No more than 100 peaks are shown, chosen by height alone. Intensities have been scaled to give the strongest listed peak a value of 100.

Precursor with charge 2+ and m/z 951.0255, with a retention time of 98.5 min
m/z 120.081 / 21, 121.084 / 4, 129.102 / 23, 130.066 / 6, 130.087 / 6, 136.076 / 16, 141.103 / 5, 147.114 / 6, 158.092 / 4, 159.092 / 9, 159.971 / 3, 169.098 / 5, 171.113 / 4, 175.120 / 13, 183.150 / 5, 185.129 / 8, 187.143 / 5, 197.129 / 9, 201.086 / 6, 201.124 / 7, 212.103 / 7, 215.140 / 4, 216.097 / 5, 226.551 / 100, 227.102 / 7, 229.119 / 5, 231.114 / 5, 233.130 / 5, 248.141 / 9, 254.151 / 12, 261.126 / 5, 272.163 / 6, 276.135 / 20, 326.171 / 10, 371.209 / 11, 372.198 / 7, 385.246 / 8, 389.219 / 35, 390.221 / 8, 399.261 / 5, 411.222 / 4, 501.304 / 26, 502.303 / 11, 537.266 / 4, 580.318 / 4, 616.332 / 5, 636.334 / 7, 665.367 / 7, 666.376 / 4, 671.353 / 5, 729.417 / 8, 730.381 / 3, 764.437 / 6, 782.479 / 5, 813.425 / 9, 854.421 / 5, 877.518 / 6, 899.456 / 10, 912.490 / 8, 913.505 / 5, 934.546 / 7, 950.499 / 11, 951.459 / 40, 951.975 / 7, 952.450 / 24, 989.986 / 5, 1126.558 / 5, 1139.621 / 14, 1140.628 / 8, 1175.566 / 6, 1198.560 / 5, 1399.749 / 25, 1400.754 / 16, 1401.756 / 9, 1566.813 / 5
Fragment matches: 147.114 = y1; 501.304 = y5; 616.332 = y6; 729.417 = y7; 1139.621 = y11; 1399.749 = y13; 276.135 = b2; 389.219 = b3; 129.102 = y1-18; 130.087 = y1-17; 371.209 = b3-18; 372.198 = b3-17; 248.141 = a2; 326.171 = int LDP; 411.222 = int PEAL; 120.081 = Imm-F; 136.076 = Imm-Y; 121.084 = Imm-F M+1; 390.221 = b3 M+1; 502.303 = y5 M+1; 1140.628 = y11 M+1; 1400.754 = y13 M+1; 1401.756 = y13 M+2
Top hit: QFLLPYPEALLDPASVK (prob. 98%)
Modifications: none; Elemental formula: C91H141N19O25; Calculated monoisotopic mass: 1900.0346 Da; Precursor error: +1.0 ppm; Bond coverage: 8 of 16; Protein match: 2,4-dienoyl-CoA reductase [(3E)-enoyl-CoA-producing] (FOMPIDRAFT_161638, S8DT14); Location: 268-284; Order not fixed by the main ion series: Q1-F2, P5-Y6, P7-L10, P13-V16

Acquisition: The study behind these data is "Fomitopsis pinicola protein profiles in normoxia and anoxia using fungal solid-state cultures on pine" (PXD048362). Species sampled: Fomitopsis pinicola. The digestion used trypsin. Instrument: Orbitrap Exploris 480.